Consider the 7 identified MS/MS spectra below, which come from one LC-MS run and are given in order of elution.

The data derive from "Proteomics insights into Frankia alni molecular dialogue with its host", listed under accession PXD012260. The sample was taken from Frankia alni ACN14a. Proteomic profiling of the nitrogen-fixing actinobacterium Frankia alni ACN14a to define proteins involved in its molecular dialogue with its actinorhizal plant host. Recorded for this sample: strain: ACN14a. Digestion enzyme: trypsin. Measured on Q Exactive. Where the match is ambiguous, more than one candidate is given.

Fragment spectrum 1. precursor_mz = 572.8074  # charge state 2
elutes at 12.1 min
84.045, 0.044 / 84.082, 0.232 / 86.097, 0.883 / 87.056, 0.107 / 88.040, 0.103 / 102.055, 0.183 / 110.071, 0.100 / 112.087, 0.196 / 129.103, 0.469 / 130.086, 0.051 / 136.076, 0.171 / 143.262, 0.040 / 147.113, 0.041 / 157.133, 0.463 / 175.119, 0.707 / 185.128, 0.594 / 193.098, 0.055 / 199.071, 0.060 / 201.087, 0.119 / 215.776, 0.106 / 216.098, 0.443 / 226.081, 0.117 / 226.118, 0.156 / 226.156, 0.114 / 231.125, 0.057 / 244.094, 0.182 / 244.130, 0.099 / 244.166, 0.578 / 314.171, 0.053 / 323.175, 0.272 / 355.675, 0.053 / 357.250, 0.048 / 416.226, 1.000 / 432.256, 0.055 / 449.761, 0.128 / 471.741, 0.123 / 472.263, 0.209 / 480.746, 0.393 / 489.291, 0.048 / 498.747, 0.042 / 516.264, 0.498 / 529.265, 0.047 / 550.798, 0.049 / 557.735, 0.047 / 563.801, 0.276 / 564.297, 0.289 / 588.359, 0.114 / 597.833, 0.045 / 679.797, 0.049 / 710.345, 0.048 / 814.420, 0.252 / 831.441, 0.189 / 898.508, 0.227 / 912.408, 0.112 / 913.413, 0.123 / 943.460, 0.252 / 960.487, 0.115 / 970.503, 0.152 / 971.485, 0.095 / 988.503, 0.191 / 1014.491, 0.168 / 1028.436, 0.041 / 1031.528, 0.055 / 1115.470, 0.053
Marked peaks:
ion	m/z
y1	175.119
y4	489.291
y5	588.359
y8	831.441
y8++	416.226
y9	960.487
y9++	480.746
y10	1031.528
y10++	516.264
b2	185.128
b3	314.171
b10	970.503
y4-NH3	472.263
y8-NH3	814.420
y9-NH3	943.460
y9-H2O++	471.741
y10-NH3	1014.491
a2	157.133
precursor-H2O++	563.801
precursor-NH3++	564.297
AE internal	201.087
EGG-H2O internal	226.081
EGG internal	244.094
imm E-H2O	84.045
imm L/I	86.097
imm E	102.055
imm R-NH3	112.087
Plausible peptides:
1. IAEGGEVTGRR: confident
Elemental formula: C46H81N17O17
From protein: Orotate phosphoribosyltransferase (pyrE, Q0RRU5)
Protein positions: 100-110

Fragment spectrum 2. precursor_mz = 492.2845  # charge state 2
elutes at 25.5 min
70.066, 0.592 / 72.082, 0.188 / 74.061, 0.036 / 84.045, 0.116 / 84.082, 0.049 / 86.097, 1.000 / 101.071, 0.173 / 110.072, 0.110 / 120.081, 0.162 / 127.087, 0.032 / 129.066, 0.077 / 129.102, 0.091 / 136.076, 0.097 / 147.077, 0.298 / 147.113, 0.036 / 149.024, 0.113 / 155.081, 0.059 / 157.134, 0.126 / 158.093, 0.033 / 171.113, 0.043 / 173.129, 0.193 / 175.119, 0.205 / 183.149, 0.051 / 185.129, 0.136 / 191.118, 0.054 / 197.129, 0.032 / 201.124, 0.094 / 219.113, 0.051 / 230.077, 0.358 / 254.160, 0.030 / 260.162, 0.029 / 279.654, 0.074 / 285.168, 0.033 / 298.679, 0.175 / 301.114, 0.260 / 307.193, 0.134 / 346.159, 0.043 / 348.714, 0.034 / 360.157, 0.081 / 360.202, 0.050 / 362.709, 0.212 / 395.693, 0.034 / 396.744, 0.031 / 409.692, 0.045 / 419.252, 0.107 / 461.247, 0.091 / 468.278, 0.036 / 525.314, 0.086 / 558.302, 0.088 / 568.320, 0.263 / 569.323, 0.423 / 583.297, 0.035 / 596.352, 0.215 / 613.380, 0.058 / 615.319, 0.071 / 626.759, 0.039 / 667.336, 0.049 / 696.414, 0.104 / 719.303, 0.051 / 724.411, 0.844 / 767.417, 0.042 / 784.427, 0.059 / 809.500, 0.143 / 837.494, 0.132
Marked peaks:
ion	m/z
y2	147.077
y3	260.162
b2	254.160
b5	525.314
b6	596.352
b6++	298.679
b7	724.411
b7++	362.709
b8	837.494
b8++	419.252
y2-H2O	129.066
a7	696.414
a8	809.500
LA-CO internal	157.134
LA internal	185.129
imm P	70.066
imm T	74.061
imm Q-NH3	84.045
imm L/I	86.097
imm Q	101.071
Plausible peptides:
1. RPLTGAQLAG: confident
Elemental formula: C42H74N14O13
From protein: Two-component system response regulator (FRAAL5119, Q0RFI4)
Protein positions: 133-142

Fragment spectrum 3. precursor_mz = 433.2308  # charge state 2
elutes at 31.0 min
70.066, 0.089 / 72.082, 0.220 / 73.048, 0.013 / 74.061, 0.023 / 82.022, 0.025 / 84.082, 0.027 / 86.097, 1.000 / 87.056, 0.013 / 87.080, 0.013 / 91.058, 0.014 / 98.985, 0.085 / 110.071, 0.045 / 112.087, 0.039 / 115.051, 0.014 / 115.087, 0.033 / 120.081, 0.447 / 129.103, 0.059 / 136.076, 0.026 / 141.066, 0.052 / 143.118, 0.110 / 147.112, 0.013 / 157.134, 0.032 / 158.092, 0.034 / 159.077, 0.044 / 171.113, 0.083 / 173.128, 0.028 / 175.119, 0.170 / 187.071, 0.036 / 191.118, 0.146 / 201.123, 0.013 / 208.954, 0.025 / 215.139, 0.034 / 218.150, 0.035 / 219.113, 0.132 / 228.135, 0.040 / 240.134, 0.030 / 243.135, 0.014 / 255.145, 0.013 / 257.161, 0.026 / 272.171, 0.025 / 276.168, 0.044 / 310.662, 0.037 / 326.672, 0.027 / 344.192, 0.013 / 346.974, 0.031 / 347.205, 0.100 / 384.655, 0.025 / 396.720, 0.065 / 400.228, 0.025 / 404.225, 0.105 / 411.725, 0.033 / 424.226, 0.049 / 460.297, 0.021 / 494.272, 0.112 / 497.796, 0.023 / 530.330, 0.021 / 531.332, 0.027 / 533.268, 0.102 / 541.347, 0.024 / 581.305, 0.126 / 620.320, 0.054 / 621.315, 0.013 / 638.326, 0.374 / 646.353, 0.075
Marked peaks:
ion	m/z
y1	175.119
y2	276.168
y3	347.205
y4	494.272
y5	581.305
y6	638.326
b2	115.051
b3	228.135
y1-NH3	158.092
y6-H2O	620.320
y6-H2O++	310.662
a2	87.056
precursor-H2O++	424.226
GL-CO internal	143.118
GL internal	171.113
FA-CO internal	191.118
FA internal	219.113
imm T	74.061
imm L/I	86.097
imm R-NH3	112.087
imm F	120.081
Plausible peptides:
1. GGLGSFATR: confident
Elemental formula: C37H60N12O12
From protein: Coproporphyrinogen III oxidase (hemG, Q0RNY4)
Protein positions: 219-227

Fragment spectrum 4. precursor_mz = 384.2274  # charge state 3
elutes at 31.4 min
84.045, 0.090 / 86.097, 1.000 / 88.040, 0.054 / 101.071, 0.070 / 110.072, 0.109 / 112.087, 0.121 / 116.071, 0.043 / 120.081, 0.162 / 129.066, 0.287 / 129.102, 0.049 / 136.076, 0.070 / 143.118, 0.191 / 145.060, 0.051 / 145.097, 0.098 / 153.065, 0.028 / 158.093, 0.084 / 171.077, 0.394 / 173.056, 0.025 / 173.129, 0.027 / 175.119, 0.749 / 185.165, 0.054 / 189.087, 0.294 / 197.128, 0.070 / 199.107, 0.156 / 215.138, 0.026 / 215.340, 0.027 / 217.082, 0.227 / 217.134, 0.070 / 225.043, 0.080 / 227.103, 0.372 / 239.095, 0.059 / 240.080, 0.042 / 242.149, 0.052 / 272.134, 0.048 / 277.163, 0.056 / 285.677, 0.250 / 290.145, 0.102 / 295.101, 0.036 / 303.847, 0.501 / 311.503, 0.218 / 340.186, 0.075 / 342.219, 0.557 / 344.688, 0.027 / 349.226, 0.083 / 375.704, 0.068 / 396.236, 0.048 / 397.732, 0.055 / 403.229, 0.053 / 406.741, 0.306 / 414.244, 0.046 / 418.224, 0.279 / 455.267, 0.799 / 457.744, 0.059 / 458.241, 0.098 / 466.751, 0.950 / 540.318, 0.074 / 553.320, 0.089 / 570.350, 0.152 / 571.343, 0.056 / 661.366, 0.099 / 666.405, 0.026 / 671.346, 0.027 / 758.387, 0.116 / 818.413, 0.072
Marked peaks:
ion	m/z
y1	175.119
y5	570.350
y5++	285.677
y6++	342.219
y7++	406.741
y8++	455.267
y8+++	303.847
y10++	540.318
b2	129.066
b3	242.149
y1-NH3	158.093
y5-NH3	553.320
y5-NH3++	277.163
y6-NH3	666.405
y7-H2O++	397.732
a2	101.071
PE-CO internal	199.107
PE internal	227.103
LPE internal	340.186
PAAR internal	396.236
imm E-H2O	84.045
imm L/I	86.097
imm R-NH3	112.087
Plausible peptides:
1. AGLPELPAARR: confident
Elemental formula: C50H87N17O14
From protein: Aspartyl/glutamyl-tRNA(Asn/Gln) amidotransferase subunit B (gatB, Q0RDI4)
Protein positions: 321-331

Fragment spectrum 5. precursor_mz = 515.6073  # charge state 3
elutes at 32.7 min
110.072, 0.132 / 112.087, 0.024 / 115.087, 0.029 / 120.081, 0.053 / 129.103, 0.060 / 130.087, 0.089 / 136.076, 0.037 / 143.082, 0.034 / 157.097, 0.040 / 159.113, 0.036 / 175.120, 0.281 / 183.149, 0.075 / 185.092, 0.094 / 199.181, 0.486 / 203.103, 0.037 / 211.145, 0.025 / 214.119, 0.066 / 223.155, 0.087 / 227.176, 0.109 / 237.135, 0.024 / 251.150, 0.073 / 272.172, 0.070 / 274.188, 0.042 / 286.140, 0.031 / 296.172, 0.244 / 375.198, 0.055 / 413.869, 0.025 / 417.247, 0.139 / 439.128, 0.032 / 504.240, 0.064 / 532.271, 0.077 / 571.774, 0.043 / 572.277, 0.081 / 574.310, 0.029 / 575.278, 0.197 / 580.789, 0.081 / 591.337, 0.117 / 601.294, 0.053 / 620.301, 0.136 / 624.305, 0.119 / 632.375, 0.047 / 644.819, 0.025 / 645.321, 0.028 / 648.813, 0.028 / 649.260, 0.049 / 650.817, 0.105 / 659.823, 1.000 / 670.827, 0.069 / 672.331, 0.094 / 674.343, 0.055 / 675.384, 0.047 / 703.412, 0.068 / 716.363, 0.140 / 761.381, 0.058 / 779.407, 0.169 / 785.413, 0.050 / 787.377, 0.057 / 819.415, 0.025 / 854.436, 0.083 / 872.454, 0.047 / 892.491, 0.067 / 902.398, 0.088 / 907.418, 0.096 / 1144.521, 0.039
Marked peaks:
ion	m/z
y1	175.120
y3	417.247
y4	532.271
y7	907.418
y9++	580.789
y10++	624.305
y11++	659.823
y12++	716.363
b2	227.176
y9-NH3++	572.277
y11-H2O++	650.817
a2	199.181
SP-CO internal	157.097
SP internal	185.092
imm R-NH3	112.087
imm Y	136.076
Plausible peptides:
1. LIASPRPYDDIER: confident
Elemental formula: C68H109N19O22
From protein: 8-amino-7-oxononanoate synthase (FRAAL5974, Q0RD74)
Protein positions: 341-353

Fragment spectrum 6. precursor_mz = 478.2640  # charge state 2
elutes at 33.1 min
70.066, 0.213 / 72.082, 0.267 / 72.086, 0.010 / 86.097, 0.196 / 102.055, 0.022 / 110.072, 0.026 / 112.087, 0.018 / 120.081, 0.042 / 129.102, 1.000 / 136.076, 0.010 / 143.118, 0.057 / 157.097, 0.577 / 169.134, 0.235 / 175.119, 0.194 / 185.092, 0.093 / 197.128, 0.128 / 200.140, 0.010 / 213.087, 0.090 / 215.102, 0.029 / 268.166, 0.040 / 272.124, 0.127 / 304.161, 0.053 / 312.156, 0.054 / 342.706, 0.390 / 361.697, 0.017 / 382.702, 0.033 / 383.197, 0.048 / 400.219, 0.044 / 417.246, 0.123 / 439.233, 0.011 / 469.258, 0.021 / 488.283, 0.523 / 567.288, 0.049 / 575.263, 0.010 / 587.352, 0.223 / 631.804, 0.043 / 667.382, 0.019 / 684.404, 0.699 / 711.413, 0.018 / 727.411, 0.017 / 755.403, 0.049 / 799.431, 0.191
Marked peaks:
ion	m/z
y1	175.119
y2	304.161
y3	417.246
y4	488.283
y5	587.352
y6	684.404
y6++	342.706
y7	799.431
y7++	400.219
b2	157.097
b3	272.124
y6-NH3	667.382
a2	129.102
precursor-H2O++	469.258
PV-CO internal	169.134
DP-CO internal	185.092
PV internal	197.128
DP internal	213.087
VD internal	215.102
PVA internal	268.166
VDP internal	312.156
imm P	70.066
imm V	72.082
imm L/I	86.097
imm E	102.055
imm R-NH3	112.087
Plausible peptides:
1. GVDPVALER: confident
Elemental formula: C41H70N12O14
From protein: Acyl-ACP desaturase (FRAAL0670, Q0RSW0)
Protein positions: 119-127

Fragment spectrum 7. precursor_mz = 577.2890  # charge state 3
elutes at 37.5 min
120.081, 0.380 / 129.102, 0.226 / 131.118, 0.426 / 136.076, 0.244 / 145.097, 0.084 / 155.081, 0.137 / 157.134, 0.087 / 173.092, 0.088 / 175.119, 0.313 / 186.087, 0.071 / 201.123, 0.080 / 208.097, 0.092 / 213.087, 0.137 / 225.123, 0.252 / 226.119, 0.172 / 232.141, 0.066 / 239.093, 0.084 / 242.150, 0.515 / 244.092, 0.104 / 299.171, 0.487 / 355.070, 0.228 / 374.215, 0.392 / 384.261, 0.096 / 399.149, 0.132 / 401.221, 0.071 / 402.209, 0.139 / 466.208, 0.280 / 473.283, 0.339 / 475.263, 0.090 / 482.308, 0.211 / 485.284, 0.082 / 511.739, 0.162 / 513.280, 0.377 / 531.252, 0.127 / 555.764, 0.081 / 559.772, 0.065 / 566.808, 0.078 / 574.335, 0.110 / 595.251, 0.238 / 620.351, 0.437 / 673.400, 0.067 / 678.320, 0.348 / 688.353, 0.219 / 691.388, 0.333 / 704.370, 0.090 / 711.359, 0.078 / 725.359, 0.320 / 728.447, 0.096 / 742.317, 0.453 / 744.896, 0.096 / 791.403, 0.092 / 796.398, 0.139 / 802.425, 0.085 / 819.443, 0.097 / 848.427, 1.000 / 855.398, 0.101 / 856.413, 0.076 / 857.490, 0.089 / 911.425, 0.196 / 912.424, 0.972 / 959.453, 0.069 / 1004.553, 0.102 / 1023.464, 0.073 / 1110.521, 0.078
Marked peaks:
ion	m/z
y1	175.119
y4	374.215
y5	473.283
y6	620.351
y7	691.388
y8	819.443
b5	513.280
b7	725.359
b8	796.398
b9	911.425
b11	1110.521
b11++	555.764
y8-NH3	802.425
a5	485.284
PDAD internal	399.149
imm F	120.081
Plausible peptides:
1. ERGGLPDADQAFVGAAR: fairly confident
Elemental formula: C73H116N24O25
From protein: Hydrolase (FRAAL4405, Q0RHH9)
Protein positions: 235-251
Apparently also in the isolation window: LQGLFEGSM[+15.9949]R (2+, m/z 577.29): b2 242.150, b3 299.171, y4 466.208, y5 595.251, y6 742.317, y8 912.424